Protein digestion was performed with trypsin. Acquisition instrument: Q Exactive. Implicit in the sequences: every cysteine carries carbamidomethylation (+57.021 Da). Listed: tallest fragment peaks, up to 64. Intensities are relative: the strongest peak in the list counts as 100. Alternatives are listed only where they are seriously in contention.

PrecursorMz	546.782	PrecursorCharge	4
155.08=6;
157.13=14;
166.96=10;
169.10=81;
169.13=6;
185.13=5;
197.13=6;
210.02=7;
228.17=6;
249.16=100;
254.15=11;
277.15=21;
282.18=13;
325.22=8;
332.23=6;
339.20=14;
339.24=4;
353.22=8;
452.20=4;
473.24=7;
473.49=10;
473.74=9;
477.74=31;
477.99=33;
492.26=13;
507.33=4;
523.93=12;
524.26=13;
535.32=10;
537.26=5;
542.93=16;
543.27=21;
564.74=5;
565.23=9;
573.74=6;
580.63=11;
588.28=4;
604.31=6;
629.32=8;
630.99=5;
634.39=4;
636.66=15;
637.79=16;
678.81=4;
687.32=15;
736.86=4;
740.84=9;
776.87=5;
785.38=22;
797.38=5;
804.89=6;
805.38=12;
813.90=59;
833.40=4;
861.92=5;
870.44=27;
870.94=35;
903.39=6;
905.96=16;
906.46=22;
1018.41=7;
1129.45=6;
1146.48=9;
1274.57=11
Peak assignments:
249.16	a2
169.10	internal-PA
813.90	y14(2+)
870.94	y15(2+) iso1
477.99	y17(4+) iso1
477.74	y17(4+)
870.44	y15(2+)
785.38	y13(2+)
906.46	y16(2+) iso1
543.27	y14(3+) iso1
277.15	b2
637.79	y10(2+)
905.96	y16(2+)
542.93	y14(3+)
687.32	y11(2+)
636.66	y17(3+)
339.20	internal-PAIG
157.13	internal-AI-CO
524.26	y13(3+) iso1
282.18	internal-LPA
492.26	y4
805.38	y14-NH3(2+)
523.93	y13(3+)
254.15	internal-GPV
1274.57	y10
580.63	y15(3+)
535.32	internal-PAIGPV
565.23	y9-NH3(2+)
1146.48	y9
629.32	y5
353.22	internal-GPVV
1018.41	y8
573.74	y9(2+)
804.89	y14-H2O(2+)
155.08	internal-GP
604.31	y16(3+)
169.13	internal-PV-CO
903.39	y7
228.17	internal-VK
1129.45	y9-NH3
332.23	y3
197.13	internal-PV
564.74	y9-H2O(2+)
776.87	y13-NH3(2+)
185.13	internal-AI
861.92	y15-NH3(2+)
736.86	y12(2+)
452.20	y7(2+)
678.81	y11-NH3(2+)
Best candidate: YLPAIGPVVKQDCNHCGKK [high, 99%]
Mods: only the fixed ones | Formula: C95H154N28O27S2 | Monoisotopic mass: 2183.0980 Da | Cleavages seen: 14 of 18 | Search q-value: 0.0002 | Measured neutral mass: 2183.099 Da | Order taken from the database: Y1-L2, C13-N14, G17-K19